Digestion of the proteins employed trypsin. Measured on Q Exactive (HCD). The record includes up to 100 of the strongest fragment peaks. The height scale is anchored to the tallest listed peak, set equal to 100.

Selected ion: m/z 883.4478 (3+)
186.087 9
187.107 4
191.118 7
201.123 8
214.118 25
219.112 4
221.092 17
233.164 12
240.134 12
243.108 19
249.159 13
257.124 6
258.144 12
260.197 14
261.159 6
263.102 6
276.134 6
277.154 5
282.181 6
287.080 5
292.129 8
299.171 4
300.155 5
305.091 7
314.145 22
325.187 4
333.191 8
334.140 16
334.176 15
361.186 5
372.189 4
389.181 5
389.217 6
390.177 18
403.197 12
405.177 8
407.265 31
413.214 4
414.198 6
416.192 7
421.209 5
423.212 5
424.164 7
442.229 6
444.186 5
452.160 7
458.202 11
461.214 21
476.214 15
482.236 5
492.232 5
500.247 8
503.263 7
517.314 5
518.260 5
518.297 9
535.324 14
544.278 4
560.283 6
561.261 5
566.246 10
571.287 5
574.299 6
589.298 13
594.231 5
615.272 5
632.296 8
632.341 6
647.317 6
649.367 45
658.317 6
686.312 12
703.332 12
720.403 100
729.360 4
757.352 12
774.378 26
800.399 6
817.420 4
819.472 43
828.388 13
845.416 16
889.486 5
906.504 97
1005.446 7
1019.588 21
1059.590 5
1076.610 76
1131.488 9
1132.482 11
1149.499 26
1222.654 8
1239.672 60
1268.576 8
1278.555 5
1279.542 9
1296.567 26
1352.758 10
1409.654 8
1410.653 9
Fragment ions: y2 +IK at 260.197 | y3 +F at 407.265 | y4 +Q at 535.324 | y5 +N at 649.367 | y5²⁺ at 325.187 | y6 +A at 720.403 | y7 +V at 819.472 | y8 +S at 906.504 | y9 +L at 1019.588 | y10 +G at 1076.610 | y11 +Y at 1239.672 | y12 +I at 1352.758 | b3 +AAA at 214.118 | b4 +F at 361.186 | b5 +D at 476.214 | b6 +L at 589.298 | b8 +NA at 774.378 | b9 +A at 845.416 | b10 +C(cam) at 1005.446 | b12 +SG at 1149.499 | b13 +F at 1296.567 | b14 +I at 1409.654 | y4-H2O at 517.314 | y4-NH3 at 518.297 | y5-NH3 at 632.341 | y8-NH3 at 889.486 | y10-NH3 at 1059.590 | y11-NH3 at 1222.654 | b5-H2O at 458.202 | b6-H2O at 571.287 | b7-NH3 at 686.312 | b8-NH3 at 757.352 | b9-NH3 at 828.388 | b12-H2O at 1131.488 | b12-NH3 at 1132.482 | b13-H2O at 1278.555 | b13-NH3 at 1279.542 | a4 at 333.191 | a9 at 817.420 | a13 at 1268.576 | int NA at 186.087 | int SV at 187.107 | int AF-CO at 191.118 | int LS at 201.123 | int AF at 219.112 | int YG at 221.092 | int FI-CO at 233.164 | int GLS-H2O at 240.134 | int NQ at 243.108 | int IY-CO at 249.159 | int NAA at 257.124 | int GLS at 258.144 | int FI at 261.159 | int FD at 263.102 | int QF at 276.134 | int IY at 277.154 | int C(cam)SG-H2O at 287.080 | int SGF at 292.129 | int LNA at 299.171 | int C(cam)SG at 305.091 | int ANQ at 314.145 | int AFD at 334.140 | int IYG at 334.176 | int SVAN at 372.189 | int QFI at 389.217 | int NQF at 390.177 | int AAFD at 405.177 | int VANQ at 413.214 | int DLNA at 414.198 | int YGLS at 421.209 | int C(cam)SGF at 452.160 | int ANQF at 461.214 | int NQFI at 503.263 | b14 isotope at 1410.653
Match: AAAFDLNAAC(cam)SGFIYGLSVANQFIK
ID confidence: confident
Next best: -
Intensity explained: 88%
Cleavages seen: 19 of 24
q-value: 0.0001
Protein's organism: Acetivibrio thermocellus
Precursor neutral mass: 2647.322 Da